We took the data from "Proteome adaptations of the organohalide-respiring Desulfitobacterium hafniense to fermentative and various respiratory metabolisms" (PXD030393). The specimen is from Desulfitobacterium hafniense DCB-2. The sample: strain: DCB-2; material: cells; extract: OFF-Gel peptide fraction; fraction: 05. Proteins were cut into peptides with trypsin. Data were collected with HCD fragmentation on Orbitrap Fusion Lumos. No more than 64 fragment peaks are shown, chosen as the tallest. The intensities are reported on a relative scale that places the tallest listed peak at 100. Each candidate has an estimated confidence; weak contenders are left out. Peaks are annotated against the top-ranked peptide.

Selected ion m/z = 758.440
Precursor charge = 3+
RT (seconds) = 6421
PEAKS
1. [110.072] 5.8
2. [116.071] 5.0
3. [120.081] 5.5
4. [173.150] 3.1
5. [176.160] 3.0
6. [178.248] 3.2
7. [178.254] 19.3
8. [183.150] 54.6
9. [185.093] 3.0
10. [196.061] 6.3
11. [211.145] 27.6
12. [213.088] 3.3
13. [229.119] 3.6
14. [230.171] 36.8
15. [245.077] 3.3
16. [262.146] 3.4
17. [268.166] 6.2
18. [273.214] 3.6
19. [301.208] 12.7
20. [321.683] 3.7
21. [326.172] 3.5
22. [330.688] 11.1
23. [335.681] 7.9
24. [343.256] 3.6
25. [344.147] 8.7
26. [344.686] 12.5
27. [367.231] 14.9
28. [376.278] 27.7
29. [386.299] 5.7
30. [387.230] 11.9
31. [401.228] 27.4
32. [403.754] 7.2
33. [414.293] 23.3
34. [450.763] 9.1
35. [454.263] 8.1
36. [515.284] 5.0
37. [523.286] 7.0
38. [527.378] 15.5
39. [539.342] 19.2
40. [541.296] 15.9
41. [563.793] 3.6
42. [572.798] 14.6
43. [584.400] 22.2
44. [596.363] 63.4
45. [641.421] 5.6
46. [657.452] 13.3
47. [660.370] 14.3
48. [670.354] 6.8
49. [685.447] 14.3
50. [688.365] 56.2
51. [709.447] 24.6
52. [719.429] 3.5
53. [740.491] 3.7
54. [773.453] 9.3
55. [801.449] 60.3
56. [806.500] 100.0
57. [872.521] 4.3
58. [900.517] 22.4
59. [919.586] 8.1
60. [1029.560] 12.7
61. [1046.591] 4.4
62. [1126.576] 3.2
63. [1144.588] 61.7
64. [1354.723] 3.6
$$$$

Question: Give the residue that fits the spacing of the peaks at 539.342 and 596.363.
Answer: The gap comes to 57.021. The residue that fits is glycine (G), residue mass 57.021.

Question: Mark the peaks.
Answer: y1 +K[+229.1629] 376.278 | y2 +Y 539.342 | y3 +G 596.363 | y4 +L 709.447 | y5 +P 806.500 | y5²⁺ 403.754 | y6 +I 919.586 | b1 +[+229.1629]-H 367.231 | b2 +S 454.263 | b3 +S 541.296 | b4 +F 688.365 | b4²⁺ 344.686 | b5 +L 801.449 | b5²⁺ 401.228 | b6 +V 900.517 | b6²⁺ 450.763 | b7 +E 1029.560 | b7²⁺ 515.284 | b8 +D 1144.588 | b8²⁺ 572.798 | b10 +PI 1354.723 | b3-H2O 523.286 | b3-H2O²⁺ 262.146 | b4-H2O 670.354 | b4-H2O²⁺ 335.681 | b8-H2O 1126.576 | b8-H2O²⁺ 563.793 | a4 660.370 | a5 773.453 | a6 872.521 | PI-CO internal 183.150 | DP-CO internal 185.093 | PI internal 211.145 | DP internal 213.088 | VE internal 229.119 | ED internal 245.077 | PLG internal 268.166 | DPI internal 326.172 | VED internal 344.147 | imm. H 110.072 | imm. F 120.081 | whole tag 230.171

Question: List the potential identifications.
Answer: [+229.1629]-HSSFLVEDPIIPLGYK[+229.1629] (0.99)

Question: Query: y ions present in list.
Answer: y1, y2, y3, y4, y5 and y6.

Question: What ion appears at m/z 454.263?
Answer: m/z 454.263: b2, the first 2 residues (HS), charge 1+.